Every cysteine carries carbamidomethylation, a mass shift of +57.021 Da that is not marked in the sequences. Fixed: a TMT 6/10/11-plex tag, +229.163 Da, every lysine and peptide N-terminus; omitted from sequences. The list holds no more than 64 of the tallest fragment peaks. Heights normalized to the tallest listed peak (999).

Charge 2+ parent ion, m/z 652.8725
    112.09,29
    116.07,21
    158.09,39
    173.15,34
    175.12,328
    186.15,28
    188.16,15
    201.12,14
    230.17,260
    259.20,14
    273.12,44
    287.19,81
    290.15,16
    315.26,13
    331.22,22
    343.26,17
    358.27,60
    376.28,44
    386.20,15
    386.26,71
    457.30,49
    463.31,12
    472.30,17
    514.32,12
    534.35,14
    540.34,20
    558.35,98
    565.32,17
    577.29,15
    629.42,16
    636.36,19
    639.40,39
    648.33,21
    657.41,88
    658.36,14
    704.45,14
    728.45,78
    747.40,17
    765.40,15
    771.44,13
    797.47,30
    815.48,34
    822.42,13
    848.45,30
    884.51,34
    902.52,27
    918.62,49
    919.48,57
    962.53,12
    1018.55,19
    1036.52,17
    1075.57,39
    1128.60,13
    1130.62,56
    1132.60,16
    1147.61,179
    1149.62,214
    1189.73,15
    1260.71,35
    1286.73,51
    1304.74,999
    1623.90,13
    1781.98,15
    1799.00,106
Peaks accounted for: {"112.09": "R-NH3 immonium", "158.09": "y1-NH3", "175.12": "y1", "230.17": "intact tag", "259.20": "a1", "273.12": "y2-NH3", "287.19": "b1", "290.15": "y2", "358.27": "a2", "386.20": "y3-NH3", "386.26": "b2", "457.30": "b3", "540.34": "b4-H2O", "558.35": "b4", "577.29": "y5", "629.42": "a5", "639.40": "b5-H2O", "648.33": "y6", "657.41": "b5", "728.45": "b6", "747.40": "y7", "797.47": "b7-H2O", "815.48": "b7", "848.45": "y8", "884.51": "b8-H2O", "902.52": "b8", "919.48": "y9", "1018.55": "y10", "1130.62": "b10", "1304.74": "prec"}
Best match: GVATVASSLDR
Reliability: confident, 99%
Calculated monoisotopic mass: 1303.7299 Da; Error: +0.4 ppm; Cleavages seen: 10 of 10; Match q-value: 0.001; Source protein: 3-Hydroxyacyl-CoA dehydrogenase (paaH1, Q0KEY8); Position in protein: 42-52; Protein's organism: Cupriavidus necator

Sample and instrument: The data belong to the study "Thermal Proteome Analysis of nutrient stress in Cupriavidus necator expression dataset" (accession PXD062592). The sample was obtained from Cupriavidus necator H16. Recorded for this sample: strain: H16; material: cells. The protease used was trypsin. MS/MS acquired on Q Exactive. Charge deconvolution was applied to those fragments whose charge was readable.